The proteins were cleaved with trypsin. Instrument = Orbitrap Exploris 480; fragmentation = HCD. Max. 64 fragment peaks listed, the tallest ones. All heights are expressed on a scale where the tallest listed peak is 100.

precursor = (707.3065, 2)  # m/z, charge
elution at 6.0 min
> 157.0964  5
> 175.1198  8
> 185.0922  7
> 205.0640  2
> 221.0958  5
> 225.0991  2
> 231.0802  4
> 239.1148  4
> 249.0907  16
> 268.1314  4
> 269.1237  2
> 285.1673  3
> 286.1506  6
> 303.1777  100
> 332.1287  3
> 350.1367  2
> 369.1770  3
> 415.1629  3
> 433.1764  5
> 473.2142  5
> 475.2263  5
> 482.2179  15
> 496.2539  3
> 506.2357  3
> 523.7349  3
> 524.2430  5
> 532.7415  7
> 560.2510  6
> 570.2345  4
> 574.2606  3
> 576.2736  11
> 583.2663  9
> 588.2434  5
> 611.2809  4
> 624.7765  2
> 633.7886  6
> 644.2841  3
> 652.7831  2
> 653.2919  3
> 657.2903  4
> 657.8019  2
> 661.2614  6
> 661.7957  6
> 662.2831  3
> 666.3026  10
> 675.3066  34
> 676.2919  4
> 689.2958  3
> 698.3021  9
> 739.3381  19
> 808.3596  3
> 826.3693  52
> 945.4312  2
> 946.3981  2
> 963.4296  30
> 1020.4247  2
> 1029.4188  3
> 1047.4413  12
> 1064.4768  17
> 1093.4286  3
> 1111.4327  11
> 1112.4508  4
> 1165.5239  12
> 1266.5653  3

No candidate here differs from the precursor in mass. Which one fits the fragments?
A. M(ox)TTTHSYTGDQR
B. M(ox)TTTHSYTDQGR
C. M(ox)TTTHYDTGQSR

The answer is M(ox)TTTHSYTGDQR, option A.

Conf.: 0.99
Labelled peaks: [(175.12, "y1"), (185.09, "b2-CH4SO"), (221.10, "a2"), (225.10, "internal-HS"), (231.08, "b2-H2O"), (239.11, "internal-TH"), (249.09, "b2"), (285.17, "y2-H2O"), (286.15, "y2-NH3"), (303.18, "y2"), (332.13, "b3-H2O"), (350.14, "b3"), (433.18, "b4-H2O"), (473.21, "y8-H2O++"), (475.23, "y4"), (482.22, "y8++"), (523.73, "y9-H2O++"), (524.24, "b5-CH4SO"), (532.74, "y9++"), (560.25, "a5"), (570.23, "b5-H2O"), (574.26, "y10-H2O++"), (576.27, "y5"), (583.27, "y10++"), (588.24, "b5"), (611.28, "b6-CH4SO"), (633.79, "y11++"), (675.31, "precursor-CH4SO++"), (698.30, "precursor-H2O++"), (739.34, "y6"), (808.36, "y7-H2O"), (826.37, "y7"), (946.40, "y8-NH3"), (963.43, "y8"), (1047.44, "y9-NH3"), (1064.48, "y9"), (1093.43, "b10-H2O"), (1111.43, "b10"), (1165.52, "y10"), (1266.57, "y11")]